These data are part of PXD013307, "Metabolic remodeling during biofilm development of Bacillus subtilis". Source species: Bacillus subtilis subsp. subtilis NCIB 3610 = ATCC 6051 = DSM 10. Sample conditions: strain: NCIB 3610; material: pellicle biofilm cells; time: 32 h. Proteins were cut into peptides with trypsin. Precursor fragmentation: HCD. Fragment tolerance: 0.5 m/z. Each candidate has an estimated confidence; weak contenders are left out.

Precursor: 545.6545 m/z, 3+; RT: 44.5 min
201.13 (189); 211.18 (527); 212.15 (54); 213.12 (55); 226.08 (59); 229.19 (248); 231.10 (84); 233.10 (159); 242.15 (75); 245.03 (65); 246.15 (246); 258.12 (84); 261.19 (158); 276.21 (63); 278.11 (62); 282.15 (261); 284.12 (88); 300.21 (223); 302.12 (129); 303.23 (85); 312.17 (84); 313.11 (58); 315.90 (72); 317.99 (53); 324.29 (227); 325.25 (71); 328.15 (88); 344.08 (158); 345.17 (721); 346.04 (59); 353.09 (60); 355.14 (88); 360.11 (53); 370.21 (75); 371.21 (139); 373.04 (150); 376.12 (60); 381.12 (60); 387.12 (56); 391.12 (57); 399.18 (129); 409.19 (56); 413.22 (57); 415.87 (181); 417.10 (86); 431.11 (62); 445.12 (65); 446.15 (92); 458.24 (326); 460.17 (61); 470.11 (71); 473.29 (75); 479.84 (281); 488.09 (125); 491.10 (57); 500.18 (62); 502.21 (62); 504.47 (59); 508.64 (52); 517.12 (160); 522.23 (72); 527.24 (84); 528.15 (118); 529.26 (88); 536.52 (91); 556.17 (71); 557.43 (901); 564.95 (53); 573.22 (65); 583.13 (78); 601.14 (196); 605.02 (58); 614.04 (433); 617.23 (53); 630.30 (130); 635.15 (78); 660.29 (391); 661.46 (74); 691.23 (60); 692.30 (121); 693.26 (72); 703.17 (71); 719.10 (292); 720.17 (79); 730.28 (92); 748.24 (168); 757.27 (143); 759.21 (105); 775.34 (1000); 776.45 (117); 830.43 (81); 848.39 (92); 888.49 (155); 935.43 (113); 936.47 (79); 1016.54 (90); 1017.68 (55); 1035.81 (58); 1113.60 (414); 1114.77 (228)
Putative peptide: PTPLLPGEAETILKR (confidence 99%)
Modified residues: none
Monoisotopic mass: 1633.9403 Da
Precursor mass error: +0.8 ppm
Cleavages seen: 6 of 14
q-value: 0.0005
Protein match: Transcription termination/antitermination protein NusG (nusG, Q06795)
Location: 98-112
Measured neutral mass: 1633.942 Da
Order not fixed by the main ion series: P1-T2, P3-L4, G7-E8, A9-E10, T11-R15
Peak labels: 630.30 -> y5 | 830.43 -> y7 | 415.87 -> y7(2+) | 1016.54 -> y9 | 1113.60 -> y10 | 557.43 -> y10(2+) | 614.04 -> y11(2+) | 719.10 -> y13(2+) | 409.19 -> b4 | 522.23 -> b5 | 399.18 -> y3-NH3 | 278.11 -> b3-H2O | 1017.68 -> y9 isotope | 1114.77 -> y10 isotope